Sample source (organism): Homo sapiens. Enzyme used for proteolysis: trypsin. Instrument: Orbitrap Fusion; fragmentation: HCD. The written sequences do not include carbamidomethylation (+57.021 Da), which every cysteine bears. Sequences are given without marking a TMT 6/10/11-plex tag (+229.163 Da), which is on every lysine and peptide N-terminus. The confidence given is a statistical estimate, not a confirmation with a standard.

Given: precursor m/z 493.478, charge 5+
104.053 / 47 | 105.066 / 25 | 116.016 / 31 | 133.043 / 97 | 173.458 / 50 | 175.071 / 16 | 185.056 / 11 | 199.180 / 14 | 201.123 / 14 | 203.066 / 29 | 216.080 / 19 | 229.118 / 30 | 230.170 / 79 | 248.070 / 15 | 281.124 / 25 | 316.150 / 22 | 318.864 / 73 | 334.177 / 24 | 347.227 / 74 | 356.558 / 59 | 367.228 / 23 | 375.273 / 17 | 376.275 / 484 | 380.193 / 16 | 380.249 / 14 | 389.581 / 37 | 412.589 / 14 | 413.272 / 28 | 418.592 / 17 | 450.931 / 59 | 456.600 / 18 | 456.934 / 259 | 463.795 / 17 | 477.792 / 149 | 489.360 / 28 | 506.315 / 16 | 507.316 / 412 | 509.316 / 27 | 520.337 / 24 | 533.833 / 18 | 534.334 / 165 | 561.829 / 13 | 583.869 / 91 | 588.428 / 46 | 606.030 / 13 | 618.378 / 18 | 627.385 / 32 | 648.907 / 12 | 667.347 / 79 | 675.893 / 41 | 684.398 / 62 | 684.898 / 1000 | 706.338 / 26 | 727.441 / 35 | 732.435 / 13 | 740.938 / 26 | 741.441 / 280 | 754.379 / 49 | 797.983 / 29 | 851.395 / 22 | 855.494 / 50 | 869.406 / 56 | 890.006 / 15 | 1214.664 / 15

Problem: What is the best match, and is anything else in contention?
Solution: HTKEIVSDLIDSCMK, 99%

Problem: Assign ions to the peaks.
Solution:
ion	m/z
immonium M	104.053
immonium C(cam)	133.043
internal SD-CO	175.071
internal SD-H2O	185.056
internal DL-CO	201.123
internal SD	203.066
internal DL	229.118
tag ion	230.170
internal SC	248.070
internal SDL	316.150
b4(3+)	318.864
y3(2+)	334.177
b5(3+)	356.558
b1	367.228
y1	376.275
b6(3+)	389.581
b3(2+)	413.272
b7(3+)	418.592
b8(3+)	456.934
b4(2+)	477.792
y2	507.316
b5(2+)	534.334
b6(2+)	583.869
b7-H2O(2+)	618.378
b7(2+)	627.385
y3	667.347
b8-H2O(2+)	675.893
b8(2+)	684.898
b9-H2O(2+)	732.435
b9(2+)	741.441
y4	754.379
b10(2+)	797.983
y5-H2O	851.395
b11(2+)	855.494
y5	869.406
b12-H2O(2+)	890.006

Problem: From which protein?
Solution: A-kinase anchor protein 4 (AKAP4, Q5JQC9), residues 374 to 388.

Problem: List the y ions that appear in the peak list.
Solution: y1, y2, y3, y4 and y5.

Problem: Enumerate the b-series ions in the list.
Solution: b1, b3, b4, b5, b6, b7, b8, b9, b10 and b11.